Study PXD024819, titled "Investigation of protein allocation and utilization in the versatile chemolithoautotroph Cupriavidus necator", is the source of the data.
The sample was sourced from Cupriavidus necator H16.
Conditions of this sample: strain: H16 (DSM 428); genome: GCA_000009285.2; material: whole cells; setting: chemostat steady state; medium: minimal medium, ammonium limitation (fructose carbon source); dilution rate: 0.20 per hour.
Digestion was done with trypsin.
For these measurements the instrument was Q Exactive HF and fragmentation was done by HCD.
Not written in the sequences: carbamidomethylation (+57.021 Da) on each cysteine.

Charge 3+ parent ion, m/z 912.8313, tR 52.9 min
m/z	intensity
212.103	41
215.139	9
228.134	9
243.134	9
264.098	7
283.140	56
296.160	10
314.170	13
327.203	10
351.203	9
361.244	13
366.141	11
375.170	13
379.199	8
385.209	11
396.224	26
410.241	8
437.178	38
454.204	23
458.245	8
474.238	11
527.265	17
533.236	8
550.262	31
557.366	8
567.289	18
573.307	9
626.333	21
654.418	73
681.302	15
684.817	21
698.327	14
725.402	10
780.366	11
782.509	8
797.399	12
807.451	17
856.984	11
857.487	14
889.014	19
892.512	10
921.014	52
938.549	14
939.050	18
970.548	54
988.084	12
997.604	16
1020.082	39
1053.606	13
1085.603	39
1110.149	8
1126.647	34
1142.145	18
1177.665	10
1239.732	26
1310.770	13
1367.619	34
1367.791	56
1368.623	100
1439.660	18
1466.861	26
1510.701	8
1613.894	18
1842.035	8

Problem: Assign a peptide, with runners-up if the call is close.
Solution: GNPNALMVVGAVM(+15.99)VGAIETNKPPVTLK
Confidence in the match: near certain
Alternative assignments: -

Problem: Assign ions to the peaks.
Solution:
212.103 → internal-NP
215.139 → internal-TL
228.134 → internal-VGA
243.134 → internal-IE
283.140 → internal-PNA
296.160 → internal-AIE-18
314.170 → internal-AIE
327.203 → internal-VVGA
361.244 → y3
366.141 → b4-17
375.170 → internal-GAVM(+15.99)
396.224 → internal-PNAL
437.178 → b5-17
454.204 → b5
527.265 → internal-PNALM
550.262 → b6-17
557.366 → y5
567.289 → b6
626.333 → internal-PNALMV
654.418 → y6
681.302 → b7-17
698.327 → b7
780.366 → b8-17
782.509 → y7
797.399 → b8
807.451 → y15^2
856.984 → y16^2
857.487 → y16^2 M+1
889.014 → y18-64^2
921.014 → y18^2
938.549 → y19-64^2
939.050 → y19-64^2 M+1
970.548 → y19^2
988.084 → y20-64^2
997.604 → y9
1020.082 → y20^2
1053.606 → y21-64^2
1085.603 → y21^2
1110.149 → y22-64^2
1126.647 → y10
1142.145 → y22^2
1177.665 → y23^2
1239.732 → y11
1310.770 → y12
1367.791 → y13
1466.861 → y14
1613.894 → y15

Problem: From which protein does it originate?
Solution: Probable extra-cytoplasmic solute receptor,putative component of transport system, tripartite tricarboxylate transport (TTT) family (H16_A3718, Q0K5E7), residues 88 to 114.

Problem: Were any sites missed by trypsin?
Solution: None were missed.